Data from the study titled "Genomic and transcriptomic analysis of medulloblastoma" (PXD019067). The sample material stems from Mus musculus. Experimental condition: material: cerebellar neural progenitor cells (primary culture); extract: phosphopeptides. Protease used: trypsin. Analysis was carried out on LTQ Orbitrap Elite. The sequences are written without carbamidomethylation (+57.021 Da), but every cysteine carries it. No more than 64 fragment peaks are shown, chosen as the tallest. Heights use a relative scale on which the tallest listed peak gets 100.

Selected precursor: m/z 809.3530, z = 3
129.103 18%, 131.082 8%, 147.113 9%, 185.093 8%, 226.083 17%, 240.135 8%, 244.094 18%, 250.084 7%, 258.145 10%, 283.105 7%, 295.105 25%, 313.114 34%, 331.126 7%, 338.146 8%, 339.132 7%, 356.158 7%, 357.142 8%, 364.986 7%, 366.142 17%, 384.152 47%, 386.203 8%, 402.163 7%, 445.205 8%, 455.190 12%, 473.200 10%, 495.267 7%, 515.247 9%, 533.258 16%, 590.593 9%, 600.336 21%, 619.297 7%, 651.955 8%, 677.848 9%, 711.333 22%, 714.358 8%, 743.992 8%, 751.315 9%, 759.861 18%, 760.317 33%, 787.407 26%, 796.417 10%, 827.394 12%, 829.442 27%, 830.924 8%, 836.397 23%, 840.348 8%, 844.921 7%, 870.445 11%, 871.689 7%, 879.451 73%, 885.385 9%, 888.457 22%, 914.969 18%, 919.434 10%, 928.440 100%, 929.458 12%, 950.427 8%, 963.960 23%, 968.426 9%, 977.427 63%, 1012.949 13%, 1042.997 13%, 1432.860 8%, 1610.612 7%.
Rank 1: ENSAAPSPGRPQS(+79.97)AS(+79.97)PAKEEQK
P(correct): 85%
PTMs: phosphorylation on S13 and phosphorylation on S15
Theoretical neutral mass: 2425.0312 Da
Error: +2.5 ppm
Matched intensity: 52%
Protein: Paralemmin-1 (Palm, Q9Z0P4)
Residues: 110-131
Order not shown by the fragments: E1-N2, P6-S7, P8-S15, P16-K18, E19-Q21
Annotated peaks: 129.103 [y1-H2O], 147.113 [y1], 185.093 [int(PS)], 226.083 [b2-H2O], 240.135 [int(AAP)], 244.094 [b2], 258.145 [y2-NH3], 313.114 [b3-H2O], 331.126 [b3], 384.152 [b4-H2O], 386.203 [y3-H2O], 402.163 [b4], 445.205 [a5], 455.190 [b5-H2O], 473.200 [b5], 495.267 [int(PSPGR)], 515.247 [y4-H2O], 533.258 [y4], 829.442 [y7], 836.397 [y15-H3PO4^2+], 885.385 [y15^2+], 928.440 [y17-H3PO4^2+], 950.427 [b10-NH3], 963.960 [y18-H3PO4^2+], 968.426 [y17-H2O^2+], 977.427 [y17^2+], 1012.949 [y18^2+], 1042.997 [y20-H3PO4^2+]